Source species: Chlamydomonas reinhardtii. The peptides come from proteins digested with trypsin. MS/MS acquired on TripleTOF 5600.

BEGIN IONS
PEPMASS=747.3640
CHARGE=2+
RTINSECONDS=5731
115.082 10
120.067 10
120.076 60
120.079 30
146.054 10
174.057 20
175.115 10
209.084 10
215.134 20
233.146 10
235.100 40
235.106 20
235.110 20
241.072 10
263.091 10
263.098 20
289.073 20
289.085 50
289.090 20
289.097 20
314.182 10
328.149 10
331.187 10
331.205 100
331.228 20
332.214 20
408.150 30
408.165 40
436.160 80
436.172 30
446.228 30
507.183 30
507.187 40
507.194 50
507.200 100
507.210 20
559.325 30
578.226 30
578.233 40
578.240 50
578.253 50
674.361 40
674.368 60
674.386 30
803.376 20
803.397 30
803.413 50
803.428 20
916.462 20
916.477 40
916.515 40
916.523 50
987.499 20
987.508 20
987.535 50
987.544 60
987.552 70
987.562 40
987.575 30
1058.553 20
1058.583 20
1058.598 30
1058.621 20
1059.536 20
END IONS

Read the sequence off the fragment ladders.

Neutral mass 1492.713 Da (precursor m/z 747.3640, 2+).

y fragments, read from the C-terminus, starting with one water and one proton (19.018):
y ion 331.205: +312.187 = maybe R + R
y ion 446.228: +115.023 = D
y ion 559.325: +113.097 = L/I
y ion 803.397: +244.072 = possibly D + E, or M(+15.99) + P (order not shown)
y ion 916.477: +113.080 = L/I
y ion 987.508: +71.031 = A
y ion 1058.553: +71.045 = A
From the final y ion to the whole peptide (MH+): 435.17 = a gap, left open

b series, N-terminal residue first, counted from a proton (1.007):
b1 174.057: +173.050 = M with the terminal +42.01
b2 289.085: +115.028 = D
b3 436.160: +147.075 = F
b4 507.194: +71.034 = A
b5 578.226: +71.032 = A

The steps fix (+42.01)-MDFAAL<gap 244.072>LD<gap 312.187>, where a mass stands for residues that they leave open. Read L as L or I.

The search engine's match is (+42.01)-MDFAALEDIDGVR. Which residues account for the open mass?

Gap 244.072 -> ED (244.070)
Gap 312.187 -> GVR (312.191)
Calculated mass 1492.687 Da; observed 1492.713 Da.

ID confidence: 0.99
What each peak is:
120.079	imm. F
174.057	b1
289.085	b2
314.182	y3-17
331.205	y3
408.165	a3
436.160	b3
446.228	y4
507.194	b4
559.325	y5
578.226	b5
803.397	y7
916.477	y8
987.508	y9
1058.553	y10